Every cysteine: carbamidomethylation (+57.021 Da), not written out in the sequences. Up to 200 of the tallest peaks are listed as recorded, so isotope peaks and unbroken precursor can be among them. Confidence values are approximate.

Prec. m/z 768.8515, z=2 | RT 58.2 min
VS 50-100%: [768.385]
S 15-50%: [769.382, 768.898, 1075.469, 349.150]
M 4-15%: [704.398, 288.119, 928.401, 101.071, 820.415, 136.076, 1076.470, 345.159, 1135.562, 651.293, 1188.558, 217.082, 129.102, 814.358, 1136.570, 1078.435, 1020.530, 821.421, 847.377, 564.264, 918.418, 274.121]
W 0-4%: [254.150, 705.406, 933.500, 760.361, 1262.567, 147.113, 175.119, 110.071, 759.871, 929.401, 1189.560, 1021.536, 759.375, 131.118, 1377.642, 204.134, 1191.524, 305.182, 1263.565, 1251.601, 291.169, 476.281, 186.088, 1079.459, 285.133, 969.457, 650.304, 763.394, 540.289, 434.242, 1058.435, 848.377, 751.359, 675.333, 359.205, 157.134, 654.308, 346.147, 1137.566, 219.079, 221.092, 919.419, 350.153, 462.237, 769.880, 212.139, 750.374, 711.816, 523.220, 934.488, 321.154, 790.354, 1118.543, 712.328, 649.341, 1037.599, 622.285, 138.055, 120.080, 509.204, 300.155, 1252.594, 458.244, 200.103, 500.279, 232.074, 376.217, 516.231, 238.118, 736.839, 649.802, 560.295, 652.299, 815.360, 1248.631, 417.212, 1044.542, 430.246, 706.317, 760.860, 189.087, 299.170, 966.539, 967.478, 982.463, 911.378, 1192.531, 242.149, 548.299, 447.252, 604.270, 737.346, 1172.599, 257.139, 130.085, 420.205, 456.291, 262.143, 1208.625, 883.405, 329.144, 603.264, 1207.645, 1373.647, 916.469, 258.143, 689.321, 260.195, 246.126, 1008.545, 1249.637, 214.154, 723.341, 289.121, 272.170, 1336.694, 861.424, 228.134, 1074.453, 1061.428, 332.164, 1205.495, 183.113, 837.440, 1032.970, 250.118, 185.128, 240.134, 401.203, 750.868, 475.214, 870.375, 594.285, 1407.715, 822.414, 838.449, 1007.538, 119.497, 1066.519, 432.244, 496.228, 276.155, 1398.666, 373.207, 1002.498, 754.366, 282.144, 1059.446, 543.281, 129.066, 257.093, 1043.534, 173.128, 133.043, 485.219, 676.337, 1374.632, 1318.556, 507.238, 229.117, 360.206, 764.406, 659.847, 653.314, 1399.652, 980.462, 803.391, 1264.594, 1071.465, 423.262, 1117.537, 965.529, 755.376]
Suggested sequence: YGQIFNYSGSESGK
Estimated probability: 0.99
Elemental formula: C68H97N17O24; Error: -0.5 ppm; Explained intensity: 24%; Bonds covered: 12 of 13; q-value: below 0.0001; From protein: RagB/SusD family nutrient uptake outer membrane protein (DWX27_11155, A0A412P921); Residues: 226-239; Protein's organism: Bacteroides intestinalis; Measured neutral mass: 1535.688 Da; Order not shown by the fragments: Y1-G2
Fragment annotation:
immonium Q: 101.071
immonium F: 120.080
y1-18: 129.102
y1-17: 130.085
immonium Y: 136.076
y1: 147.113
y2: 204.134
b2: 221.092
y3: 291.169
int(GQI): 299.170
a3: 321.154
b3: 349.150
b3 13C: 350.153
y4: 420.205
a4: 434.242
b4: 462.237
y5: 507.238
y6: 564.264
y12-18^2+: 649.802
y12-18^2+ 13C: 650.304
y7: 651.293
y7 13C: 652.299
b6-17: 706.317
b6: 723.341
y8: 814.358
y8 13C: 815.360
y9-17: 911.378
y9: 928.401
y9 13C: 929.401
y10-17: 1058.435
y10-17 13C: 1059.446
y10: 1075.469
y10 13C: 1076.470
y11: 1188.558
y11 13C: 1189.560

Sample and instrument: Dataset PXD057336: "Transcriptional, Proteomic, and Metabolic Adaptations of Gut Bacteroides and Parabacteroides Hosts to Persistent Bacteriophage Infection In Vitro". enzyme=trypsin. Spectra were recorded on Orbitrap Exploris 480 using HCD fragmentation.